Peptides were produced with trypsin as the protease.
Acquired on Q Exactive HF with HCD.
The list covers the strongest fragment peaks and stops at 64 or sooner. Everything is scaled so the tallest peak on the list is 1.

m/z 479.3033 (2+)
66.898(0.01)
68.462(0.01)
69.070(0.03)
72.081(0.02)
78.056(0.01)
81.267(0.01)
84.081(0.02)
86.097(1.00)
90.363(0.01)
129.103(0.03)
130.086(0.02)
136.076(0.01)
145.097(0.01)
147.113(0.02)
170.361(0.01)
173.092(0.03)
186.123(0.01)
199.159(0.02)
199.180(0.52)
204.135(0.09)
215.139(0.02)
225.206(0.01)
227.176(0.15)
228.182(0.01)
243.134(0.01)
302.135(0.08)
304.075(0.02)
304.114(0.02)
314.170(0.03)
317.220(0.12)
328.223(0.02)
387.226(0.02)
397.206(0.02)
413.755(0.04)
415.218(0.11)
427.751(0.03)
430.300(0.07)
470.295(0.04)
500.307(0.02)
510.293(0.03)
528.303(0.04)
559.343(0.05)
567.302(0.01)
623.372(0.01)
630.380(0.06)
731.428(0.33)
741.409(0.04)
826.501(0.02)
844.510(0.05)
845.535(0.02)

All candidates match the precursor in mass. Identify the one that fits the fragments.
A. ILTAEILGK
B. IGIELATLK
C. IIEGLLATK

A fits best.

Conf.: secure, 99%
Fragment matches: 86.097 = imm(L/I), 199.180 = a2, 731.428 = y7, 227.176 = b2, 317.220 = y3, 415.218 = int. LTAE, 204.135 = y2, 302.135 = int. TAE, 430.300 = y4, 630.380 = y6, 844.510 = y8, 559.343 = y5, 528.303 = b5, 470.295 = parent-H2O++, 413.755 = y8-H2O++, 173.092 = int. TA, 129.103 = y1-H2O, 510.293 = b5-H2O, 314.170 = int. AEI, 826.501 = y8-H2O, 147.113 = y1, 500.307 = a5, 215.139 = int. LT, 328.223 = b3, 130.086 = y1-NH3, 84.081 = imm(K-NH3), 623.372 = b6-H2O, 243.134 = int. EI, 186.123 = y2-H2O, 145.097 = int. TA-CO